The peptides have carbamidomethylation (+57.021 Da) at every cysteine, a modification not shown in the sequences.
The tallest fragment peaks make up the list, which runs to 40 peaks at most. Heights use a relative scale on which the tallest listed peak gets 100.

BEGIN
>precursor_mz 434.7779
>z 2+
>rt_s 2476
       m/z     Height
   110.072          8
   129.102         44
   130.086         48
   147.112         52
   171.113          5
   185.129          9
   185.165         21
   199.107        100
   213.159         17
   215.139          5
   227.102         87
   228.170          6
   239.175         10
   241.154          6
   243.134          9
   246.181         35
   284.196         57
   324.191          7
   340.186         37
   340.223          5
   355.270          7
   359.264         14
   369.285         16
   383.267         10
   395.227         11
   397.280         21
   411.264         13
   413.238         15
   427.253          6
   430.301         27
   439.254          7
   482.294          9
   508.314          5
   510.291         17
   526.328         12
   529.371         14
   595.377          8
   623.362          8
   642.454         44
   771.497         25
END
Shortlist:
1) PELVALVK (prob. 0.99)
Protein match: Geranylgeranyl pyrophosphate synthase (GGPS1, O95749) | Position in protein: 282-289 | Protein's organism: Homo sapiens | Residues the ladder does not order: none
Peak labels: 199.107 = a2; 227.102 = b2; 284.196 = LVA internal; 147.112 = y1; 130.086 = y1-NH3; 129.102 = y1-H2O; 642.454 = y6; 340.186 = b3; 246.181 = y2; 430.301 = y4; 771.497 = y7; 397.280 = LVAL internal; 185.165 = LV-CO internal; 213.159 = LV internal; 510.291 = b5; 413.238 = ELVA internal; 529.371 = y5; 359.264 = y3; 383.267 = VALV internal; 482.294 = a5; 243.134 = EL internal; 185.129 = AL internal; 439.254 = b4; 228.170 = y2-H2O; 215.139 = EL-CO internal; 171.113 = VA internal

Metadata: The biological material was derived from Homo sapiens. Ions fragmented via HCD.